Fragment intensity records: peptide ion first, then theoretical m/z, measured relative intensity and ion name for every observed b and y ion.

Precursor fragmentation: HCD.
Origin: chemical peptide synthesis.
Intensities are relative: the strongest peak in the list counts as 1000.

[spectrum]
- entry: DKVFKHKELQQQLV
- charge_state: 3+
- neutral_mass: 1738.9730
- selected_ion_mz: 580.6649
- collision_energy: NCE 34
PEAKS
#1 118.086,999 "y1"
#2 231.170,944 "y2"
#3 244.129,852 "b2"
#4 309.684,11 "b5^2+"
#5 343.198,725 "b3"
#6 359.229,27 "y3"
#7 378.214,18 "b6^2+"
#8 442.261,76 "b7^2+"
#9 490.266,281 "b4"
#10 506.782,88 "b8^2+"
#11 561.817,86 "y9^2+"
#12 563.324,237 "b9^2+"
#13 618.361,323 "b5"
#14 627.354,692 "b10^2+"
#15 691.383,855 "b11^2+"
#16 748.933,38 "y12^2+"
#17 755.412,1000 "b12^2+"
#18 755.420,1000 "b6"
#19 811.954,156 "b13^2+"
#20 883.515,45 "b7"
#21 1012.557,41 "b8"
#22 1122.627,23 "y9"
#23 1125.641,47 "b9"
#24 1253.700,30 "b10"

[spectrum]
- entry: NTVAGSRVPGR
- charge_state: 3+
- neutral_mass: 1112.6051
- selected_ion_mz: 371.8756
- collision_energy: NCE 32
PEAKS
#1 165.100,8 "y3^2+"
#2 175.119,126 "y1"
#3 216.098,62 "b2"
#4 232.140,13 "y2"
#5 292.685,10 "y5^2+"
#6 315.166,6 "b3"
#7 329.193,167 "y3"
#8 336.201,19 "y6^2+"
#9 364.712,261 "y7^2+"
#10 400.230,1000 "y8^2+"
#11 428.262,83 "y4"
#12 449.764,451 "y9^2+"
#13 500.288,92 "y10^2+"
#14 799.453,6 "y8"

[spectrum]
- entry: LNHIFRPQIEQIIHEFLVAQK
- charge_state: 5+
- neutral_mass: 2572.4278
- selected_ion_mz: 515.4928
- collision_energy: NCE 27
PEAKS
#1 147.113,149 "y1"
#2 223.142,36 "y4^2+"
#3 275.171,47 "y2"
#4 346.208,728 "y3"
#5 365.193,120 "b3"
#6 445.277,323 "y4"
#7 478.277,41 "b4"
#8 486.269,186 "y8^2+"
#9 503.783,350 "b8^2+"
#10 542.811,187 "y9^2+"
#11 560.325,198 "b9^2+"
#12 580.662,59 "b14^3+"
#13 599.353,154 "y10^2+"
#14 623.676,742 "b15^3+"
#15 624.846,244 "b10^2+"
#16 625.346,146 "b5"
#17 663.382,325 "y11^2+"
#18 672.699,1000 "b16^3+"
#19 688.875,155 "b11^2+"
#20 705.429,38 "y6"
#21 710.393,212 "b17^3+"
#22 745.417,51 "b12^2+"
#23 801.959,53 "b13^2+"
#24 834.472,46 "y7"
#25 971.531,38 "y8"

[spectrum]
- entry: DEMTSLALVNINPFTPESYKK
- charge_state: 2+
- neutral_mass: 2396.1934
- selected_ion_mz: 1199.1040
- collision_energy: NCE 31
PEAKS
#1 147.113,37 "y1"
#2 245.077,240 "b2"
#3 275.208,55 "y2"
#4 376.117,145 "b3"
#5 438.271,29 "y3"
#6 477.165,126 "b4"
#7 525.303,115 "y4"
#8 564.197,55 "b5"
#9 654.346,25 "y5"
#10 677.281,112 "b6"
#11 748.318,445 "b7"
#12 751.398,1000 "y6"
#13 852.446,226 "y7"
#14 860.967,36 "y15^2+"
#15 861.402,234 "b8"
#16 917.509,44 "y16^2+"
#17 960.471,127 "b9"
#18 999.515,51 "y8"
#19 1011.549,33 "y18^2+"
#20 1074.514,42 "b10"
#21 1077.069,24 "y19^2+"
#22 1096.567,652 "y9"
#23 1187.598,127 "b11"
#24 1210.610,522 "y10"
#25 1323.694,199 "y11"
#26 1437.737,624 "y12"
#27 1536.806,390 "y13"
#28 1649.890,285 "y14"
#29 1720.927,253 "y15"
#30 1834.011,45 "y16"
#31 1921.043,47 "y17"

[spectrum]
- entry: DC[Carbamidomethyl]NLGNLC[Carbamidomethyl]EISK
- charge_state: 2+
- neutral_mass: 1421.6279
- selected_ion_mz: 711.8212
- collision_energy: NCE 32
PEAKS
#1 147.113,99 "y1"
#2 234.145,411 "y2"
#3 276.065,878 "b2"
#4 347.229,198 "y3"
#5 390.108,457 "b3"
#6 476.271,182 "y4"
#7 503.192,134 "b4"
#8 560.213,19 "b5"
#9 636.302,354 "y5"
#10 674.256,16 "b6"
#11 749.386,217 "y6"
#12 787.340,41 "b7"
#13 863.429,183 "y7"
#14 920.451,1000 "y8"
#15 1033.535,214 "y9"
#16 1147.578,220 "y10"

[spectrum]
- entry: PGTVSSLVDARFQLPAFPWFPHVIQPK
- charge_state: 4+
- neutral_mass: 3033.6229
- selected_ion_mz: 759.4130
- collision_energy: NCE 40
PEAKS
#1 147.113,290 "y1"
#2 155.081,780 "b2"
#3 244.166,898 "y2"
#4 256.129,733 "b3"
#5 355.198,465 "b4"
#6 361.221,479 "y6^2+"
#7 372.224,202 "y3"
#8 409.748,424 "y7^2+"
#9 442.230,115 "b5"
#10 483.282,71 "y8^2+"
#11 485.308,321 "y4"
#12 529.262,47 "b6"
#13 542.293,51 "b11^2+"
#14 584.377,318 "y5"
#15 615.828,50 "b12^2+"
#16 624.848,141 "y10^2+"
#17 642.346,465 "b7"
#18 651.358,47 "y16^3+"
#19 679.857,334 "b13^2+"
#20 721.436,339 "y6"
#21 736.399,467 "b14^2+"
#22 741.414,126 "b8"
#23 784.925,87 "b15^2+"
#24 818.488,1000 "y7"
#25 820.444,293 "b16^2+"
#26 856.441,86 "b9"
#27 927.478,62 "b10"
#28 965.557,227 "y8"
#29 1151.636,113 "y9"
#30 1248.689,252 "y10"
#31 1358.706,81 "b13"
#32 1471.790,68 "b14"

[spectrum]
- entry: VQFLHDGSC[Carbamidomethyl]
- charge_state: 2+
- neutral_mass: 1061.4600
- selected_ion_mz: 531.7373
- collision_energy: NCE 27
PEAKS
#1 179.048,232 "y1"
#2 228.134,429 "b2"
#3 266.081,40 "y2"
#4 323.102,10 "y3"
#5 375.203,52 "b3"
#6 418.174,12 "y7^2+"
#7 438.129,25 "y4"
#8 442.717,3 "b8^2+"
#9 482.203,66 "y8^2+"
#10 488.287,5 "b4"
#11 575.188,183 "y5"
#12 625.346,15 "b5"
#13 688.272,128 "y6"
#14 740.373,13 "b6"
#15 797.394,29 "b7"
#16 835.340,1000 "y7"
#17 884.426,98 "b8"
#18 963.399,80 "y8"

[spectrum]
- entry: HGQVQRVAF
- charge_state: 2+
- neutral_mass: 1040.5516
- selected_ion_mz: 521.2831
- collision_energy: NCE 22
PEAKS
#1 166.086,59 "y1"
#2 195.088,496 "b2"
#3 237.123,55 "y2"
#4 323.146,148 "b3"
#5 353.691,68 "b6^2+"
#6 403.225,303 "b7^2+"
#7 422.215,145 "b4"
#8 438.744,1000 "b8^2+"
#9 452.754,26 "y8^2+"
#10 492.293,58 "y4"
#11 550.273,67 "b5"
#12 620.352,172 "y5"
#13 719.420,256 "y6"
#14 805.443,28 "b7"
#15 847.478,403 "y7"
#16 876.480,28 "b8"
#17 904.500,688 "y8"

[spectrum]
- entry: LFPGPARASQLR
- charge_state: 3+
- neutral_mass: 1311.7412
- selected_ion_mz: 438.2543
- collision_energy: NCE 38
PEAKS
#1 175.119,351 "y1"
#2 261.160,45 "b2"
#3 288.203,28 "y2"
#4 365.720,10 "y6^2+"
#5 401.238,38 "y7^2+"
#6 416.262,20 "y3"
#7 449.764,277 "y8^2+"
#8 478.275,796 "y9^2+"
#9 503.294,68 "y4"
#10 526.802,1000 "y10^2+"
#11 574.331,149 "y5"
#12 583.324,7 "b6"
#13 600.336,40 "y11^2+"
#14 897.494,17 "b9"

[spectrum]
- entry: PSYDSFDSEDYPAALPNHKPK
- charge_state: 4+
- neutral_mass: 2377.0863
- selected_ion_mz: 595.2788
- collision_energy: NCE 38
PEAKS
#1 147.113,203 "y1"
#2 185.092,344 "b2"
#3 244.166,702 "y2"
#4 348.155,128 "b3"
#5 358.214,194 "y10^3+"
#6 360.711,230 "y6^2+"
#7 372.261,171 "y3"
#8 417.253,78 "y7^2+"
#9 452.772,71 "y8^2+"
#10 463.182,647 "b4"
#11 488.290,238 "y9^2+"
#12 509.319,106 "y4"
#13 536.817,979 "y10^2+"
#14 550.214,437 "b5"
#15 618.348,153 "y11^2+"
#16 623.362,57 "y5"
#17 675.862,87 "y12^2+"
#18 697.283,87 "b6"
#19 720.415,1000 "y6"
#20 812.310,246 "b7"
#21 833.499,166 "y7"
#22 899.342,30 "b8"
#23 904.536,179 "y8"
#24 975.573,147 "y9"
#25 1072.626,231 "y10"
#26 1143.411,115 "b10"

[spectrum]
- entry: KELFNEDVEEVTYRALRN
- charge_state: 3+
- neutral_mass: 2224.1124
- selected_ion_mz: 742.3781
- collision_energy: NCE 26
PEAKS
#1 133.061,131 "y1"
#2 258.145,89 "b2"
#3 371.229,182 "b3"
#4 473.283,36 "y4"
#5 496.785,199 "y8^2+"
#6 518.297,97 "b4"
#7 561.307,147 "y9^2+"
#8 625.828,66 "y10^2+"
#9 675.362,362 "y11^2+"
#10 717.343,26 "b12^2+"
#11 732.876,286 "y12^2+"
#12 761.383,27 "b6"
#13 797.397,277 "y13^2+"
#14 854.418,534 "y14^2+"
#15 876.926,25 "b14^2+"
#16 927.953,758 "y15^2+"
#17 984.495,1000 "y16^2+"
#18 1049.016,744 "y17^2+"
#19 1104.521,39 "b9"
#20 1233.563,35 "b10"

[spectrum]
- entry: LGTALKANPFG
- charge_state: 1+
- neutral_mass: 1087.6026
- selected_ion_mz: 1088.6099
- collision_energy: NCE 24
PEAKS
#1 320.160,18 "y3"
#2 343.198,53 "b4"
#3 434.203,12 "y4"
#4 456.282,123 "b5"
#5 584.377,154 "b6"
#6 633.336,125 "y6"
#7 655.414,366 "b7"
#8 746.420,61 "y7"
#9 769.457,1000 "b8"
#10 817.457,26 "y8"
#11 866.509,62 "b9"
#12 918.504,20 "y9"
#13 1013.578,128 "b10"